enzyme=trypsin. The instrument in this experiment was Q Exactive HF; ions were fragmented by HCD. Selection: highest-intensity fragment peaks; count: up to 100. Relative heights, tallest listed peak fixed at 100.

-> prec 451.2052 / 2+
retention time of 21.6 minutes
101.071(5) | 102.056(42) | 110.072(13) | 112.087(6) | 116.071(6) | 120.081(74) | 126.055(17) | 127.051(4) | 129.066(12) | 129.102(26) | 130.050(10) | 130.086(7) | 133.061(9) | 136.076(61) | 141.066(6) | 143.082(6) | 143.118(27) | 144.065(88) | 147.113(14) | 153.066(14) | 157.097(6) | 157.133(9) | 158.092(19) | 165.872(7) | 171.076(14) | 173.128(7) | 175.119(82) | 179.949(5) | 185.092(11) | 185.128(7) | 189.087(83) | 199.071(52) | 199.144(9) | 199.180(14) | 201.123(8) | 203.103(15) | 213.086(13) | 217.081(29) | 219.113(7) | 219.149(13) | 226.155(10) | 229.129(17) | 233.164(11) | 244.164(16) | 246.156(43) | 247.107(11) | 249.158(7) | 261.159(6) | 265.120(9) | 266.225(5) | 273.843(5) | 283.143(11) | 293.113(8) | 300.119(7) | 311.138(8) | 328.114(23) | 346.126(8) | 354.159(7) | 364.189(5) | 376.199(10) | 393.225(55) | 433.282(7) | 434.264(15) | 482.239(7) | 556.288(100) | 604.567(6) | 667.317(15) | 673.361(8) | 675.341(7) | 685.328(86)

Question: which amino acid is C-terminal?
It is arginine (R).

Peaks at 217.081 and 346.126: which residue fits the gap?
The spacing comes out at 129.045. That corresponds to glutamate (E), residue mass 129.043.

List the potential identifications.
{"DTEYFAR": 0.98}

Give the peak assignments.
imm(E) 102.056
imm(R-NH3) 112.087
imm(F) 120.081
imm(Y) 136.076
y1-NH3 158.092
y1 175.119
a2 189.087
b2-H2O 199.071
b2 217.081
int(FA) 219.113
y2-NH3 229.129
y2 246.156
int(EY-CO) 265.120
int(YF-CO) 283.143
int(EY) 293.113
int(YF) 311.138
b3-H2O 328.114
b3 346.126
y3-NH3 376.199
y3 393.225
y4 556.288
y5-H2O 667.317
y5 685.328

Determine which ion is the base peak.
The annotation at m/z 556.288 is y4, which stands for the last 4 residues (YFAR), charge 1+.

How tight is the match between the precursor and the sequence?
Since the calculated m/z is 451.2061, the error works out to -2.1 ppm.

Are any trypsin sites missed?
No missed cleavages.